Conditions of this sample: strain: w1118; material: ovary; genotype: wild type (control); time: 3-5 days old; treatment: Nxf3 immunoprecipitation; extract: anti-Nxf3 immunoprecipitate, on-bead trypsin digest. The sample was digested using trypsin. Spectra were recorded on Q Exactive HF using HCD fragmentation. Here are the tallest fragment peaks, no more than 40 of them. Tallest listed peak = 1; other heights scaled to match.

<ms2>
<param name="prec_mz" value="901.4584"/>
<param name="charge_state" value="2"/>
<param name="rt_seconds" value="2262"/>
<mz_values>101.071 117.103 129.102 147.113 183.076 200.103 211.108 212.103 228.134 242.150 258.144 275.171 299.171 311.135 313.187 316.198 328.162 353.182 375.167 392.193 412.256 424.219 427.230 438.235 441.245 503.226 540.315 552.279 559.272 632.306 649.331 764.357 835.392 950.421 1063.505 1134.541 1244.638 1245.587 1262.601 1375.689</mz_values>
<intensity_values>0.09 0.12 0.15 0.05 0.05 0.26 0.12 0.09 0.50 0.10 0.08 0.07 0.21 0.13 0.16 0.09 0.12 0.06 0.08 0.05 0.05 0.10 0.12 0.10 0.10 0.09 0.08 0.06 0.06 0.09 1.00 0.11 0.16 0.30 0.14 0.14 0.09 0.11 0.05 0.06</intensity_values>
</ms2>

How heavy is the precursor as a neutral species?
Mass (neutral) 1800.902 Da, computed as (m/z − 1.00728) × 2.

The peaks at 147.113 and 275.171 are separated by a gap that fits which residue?
The residue mass of glutamine (Q) is 128.059, which matches the gap of 128.058.

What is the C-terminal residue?
Lysine (K).

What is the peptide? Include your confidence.
VQAQLQALN(+0.98)ADPNYQK
Estimated confidence: 99%

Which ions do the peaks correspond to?
101.071 (imm(Q)) | 129.102 (y1-H2O) | 147.113 (y1) | 200.103 (internal QA) | 211.108 (b2-NH3) | 212.103 (internal PN) | 228.134 (b2) | 242.150 (internal QL) | 258.144 (y2-NH3) | 275.171 (y2) | 299.171 (b3) | 313.187 (internal AQL) | 328.162 (internal QAQ) | 375.167 (internal PNY) | 427.230 (b4) | 438.235 (y3) | 441.245 (internal QAQL) | 503.226 (internal PNYQ) | 540.315 (b5) | 552.279 (y4) | 632.306 (y5-NH3) | 649.331 (y5) | 764.357 (y6) | 835.392 (y7) | 950.421 (y8) | 1063.505 (y9) | 1134.541 (y10) | 1262.601 (y11) | 1375.689 (y12)

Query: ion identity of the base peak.
The peak at m/z 649.331 belongs to y5, i.e. the last 5 residues (PNYQK), charge 1+.

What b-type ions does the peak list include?
b2, b3, b4 and b5.

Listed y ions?
y1, y2, y3, y4, y5, y6, y7, y8, y9, y10, y11 and y12.

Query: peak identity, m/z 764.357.
The peak at m/z 764.357 belongs to y6, i.e. the last 6 residues (DPNYQK), charge 1+.